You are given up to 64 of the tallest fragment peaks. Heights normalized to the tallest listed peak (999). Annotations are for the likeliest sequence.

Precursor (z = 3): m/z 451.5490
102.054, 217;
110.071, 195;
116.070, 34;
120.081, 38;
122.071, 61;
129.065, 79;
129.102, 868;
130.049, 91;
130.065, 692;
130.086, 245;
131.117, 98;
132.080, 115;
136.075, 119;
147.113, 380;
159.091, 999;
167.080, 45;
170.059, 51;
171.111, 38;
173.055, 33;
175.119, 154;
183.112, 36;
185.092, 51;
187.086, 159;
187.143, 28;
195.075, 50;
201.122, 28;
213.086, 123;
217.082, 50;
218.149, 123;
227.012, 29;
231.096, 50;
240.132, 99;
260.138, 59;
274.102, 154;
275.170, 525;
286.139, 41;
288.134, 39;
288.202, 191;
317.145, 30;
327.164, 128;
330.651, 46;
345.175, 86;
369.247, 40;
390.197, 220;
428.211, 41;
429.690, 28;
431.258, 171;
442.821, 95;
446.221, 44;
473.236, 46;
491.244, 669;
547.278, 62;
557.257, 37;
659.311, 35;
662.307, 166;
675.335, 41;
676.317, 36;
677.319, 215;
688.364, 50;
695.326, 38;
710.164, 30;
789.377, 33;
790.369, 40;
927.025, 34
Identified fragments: y1+ at 147.113; y2+ at 218.149; y3+ at 275.170; y4+ at 390.197; y5+ at 491.244; y6+ at 677.319; b3+ at 345.175; b4+ at 446.221; b5++ at 288.134; b6+ at 676.317; y1-H2O+ at 129.102; y1-NH3+ at 130.086; y2-NH3+ at 201.122; y4-NH3++ at 187.086; y5-H2O+ at 473.236; y6-H2O+ at 659.311; y6-NH3++ at 330.651; b3-H2O+ at 327.164; b4-H2O+ at 428.211; b5-H2O+ at 557.257; internal GA at 129.065; internal N[Deamidated]G at 173.055; internal ET-H2O at 213.086; internal TN[Deamidated] at 217.082; internal ET at 231.096; internal TN[Deamidated]G at 274.102; imm E at 102.054; imm W at 159.091
Sequence: SKETETWTN[Deamidated]GAK
P(correct): 99%
Molecular formula: C57H89N15O23
Calculated monoisotopic mass: 1351.6256 Da
Error: -0.3 ppm
From protein: DUF5640 domain-containing protein (HMPREF9195_00540, A0AA87TFS2)
Precursor neutral mass: 1351.625 Da
Residues the ladder does not order: S1-E3

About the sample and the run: Cleaved with trypsin. The mass spectrometer was Q Exactive.